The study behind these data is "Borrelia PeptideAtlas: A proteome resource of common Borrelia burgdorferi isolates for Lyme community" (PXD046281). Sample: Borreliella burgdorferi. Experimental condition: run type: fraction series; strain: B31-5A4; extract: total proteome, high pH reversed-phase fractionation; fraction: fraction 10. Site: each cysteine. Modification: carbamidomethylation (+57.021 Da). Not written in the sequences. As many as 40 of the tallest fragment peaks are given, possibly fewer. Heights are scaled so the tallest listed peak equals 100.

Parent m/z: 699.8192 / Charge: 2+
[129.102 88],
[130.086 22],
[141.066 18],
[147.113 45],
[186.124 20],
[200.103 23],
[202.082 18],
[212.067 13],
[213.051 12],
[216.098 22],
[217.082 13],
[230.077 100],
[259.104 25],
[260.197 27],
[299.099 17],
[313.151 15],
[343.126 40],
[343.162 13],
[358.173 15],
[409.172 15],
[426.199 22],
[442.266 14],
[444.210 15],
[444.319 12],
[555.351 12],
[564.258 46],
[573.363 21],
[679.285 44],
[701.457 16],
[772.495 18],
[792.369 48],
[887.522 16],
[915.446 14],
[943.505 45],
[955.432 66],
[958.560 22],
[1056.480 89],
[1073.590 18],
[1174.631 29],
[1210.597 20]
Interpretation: DNITYIDACASR (99%)
Mods: only the fixed ones
Chemical formula: C57H91N17O22S
Error: -0.5 ppm
Explained intensity: 42%
Backbone bonds with an ion: 6 of 11
Assigned peaks: 202.082: a2, 212.067: b2-H2O, 213.051: b2-NH3, 230.077: b2, 343.162: b3, 426.199: b4-H2O, 444.210: b4, 564.258: y5, 679.285: y6, 792.369: y7, 955.432: y8, 1056.480: y9